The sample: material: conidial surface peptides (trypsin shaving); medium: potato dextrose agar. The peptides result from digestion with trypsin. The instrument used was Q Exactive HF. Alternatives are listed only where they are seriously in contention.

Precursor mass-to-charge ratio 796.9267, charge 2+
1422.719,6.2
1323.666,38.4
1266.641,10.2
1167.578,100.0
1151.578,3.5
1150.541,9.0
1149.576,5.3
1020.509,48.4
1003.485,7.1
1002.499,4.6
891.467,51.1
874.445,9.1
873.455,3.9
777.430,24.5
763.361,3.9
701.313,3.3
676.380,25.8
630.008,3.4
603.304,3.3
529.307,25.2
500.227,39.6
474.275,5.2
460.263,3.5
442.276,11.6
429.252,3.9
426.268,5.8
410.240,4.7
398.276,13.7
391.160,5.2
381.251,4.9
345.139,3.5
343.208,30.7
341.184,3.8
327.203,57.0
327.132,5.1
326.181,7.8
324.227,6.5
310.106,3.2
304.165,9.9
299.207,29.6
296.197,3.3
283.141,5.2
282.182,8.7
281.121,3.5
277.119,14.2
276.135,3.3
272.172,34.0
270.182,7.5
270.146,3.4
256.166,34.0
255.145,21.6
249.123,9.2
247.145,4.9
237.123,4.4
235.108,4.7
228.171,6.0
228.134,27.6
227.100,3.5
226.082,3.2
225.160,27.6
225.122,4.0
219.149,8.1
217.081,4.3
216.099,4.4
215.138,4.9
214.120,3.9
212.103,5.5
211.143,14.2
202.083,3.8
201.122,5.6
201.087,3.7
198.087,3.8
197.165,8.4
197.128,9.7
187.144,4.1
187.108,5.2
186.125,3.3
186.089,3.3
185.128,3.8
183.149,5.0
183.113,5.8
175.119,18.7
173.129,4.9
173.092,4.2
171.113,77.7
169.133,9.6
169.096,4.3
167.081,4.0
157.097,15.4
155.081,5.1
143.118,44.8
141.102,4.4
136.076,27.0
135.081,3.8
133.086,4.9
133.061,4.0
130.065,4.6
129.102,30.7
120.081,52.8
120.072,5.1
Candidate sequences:
  VAVGVFENTFSVAPR, probability 0.99
Molecular formula: C73H113N19O21; Calculated mass: 1591.8358 Da; Precursor error: +1.9 ppm; Intensity explained: 74%; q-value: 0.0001; From protein: Glycosyl hydrolase, putative (AFUA_2G00680, Q4WIT8); Protein positions: 69-83; Precursor neutral mass: 1591.839 Da; Peptide ends: one end was not made by the enzyme; Residues the ladder does not order: V1-A2
Fragment annotation:
m/z 175.119: y1
m/z 272.172: y2
m/z 343.208: y3
m/z 442.276: y4
m/z 529.307: y5
m/z 676.380: y6
m/z 777.430: y7
m/z 891.467: y8
m/z 1020.509: y9
m/z 1167.578: y10
m/z 1266.641: y11
m/z 1323.666: y12
m/z 171.113: b2
m/z 270.182: b3
m/z 327.203: b4
m/z 426.268: b5
m/z 1151.578: b11
m/z 255.145: y2-NH3
m/z 326.181: y3-NH3
m/z 873.455: y8-H2O
m/z 874.445: y8-NH3
m/z 1002.499: y9-H2O
m/z 1003.485: y9-NH3
m/z 1149.576: y10-H2O
m/z 1150.541: y10-NH3
m/z 143.118: a2
m/z 299.207: a4
m/z 398.276: a5
m/z 129.102: VG-CO internal
m/z 141.102: AP-CO internal
m/z 157.097: VG internal
m/z 169.096: AP internal
m/z 187.108: SV internal
m/z 198.087: NT-H2O internal
m/z 216.099: NT internal
m/z 219.149: VF-CO internal
m/z 228.134: AVG internal
m/z 235.108: FS internal
m/z 247.145: VF internal
m/z 249.123: TF internal
m/z 256.166: VGV internal
m/z 277.119: FE internal
m/z 304.165: GVF internal
m/z 345.139: ENT internal
m/z 391.160: FEN internal
m/z 120.081: immonium F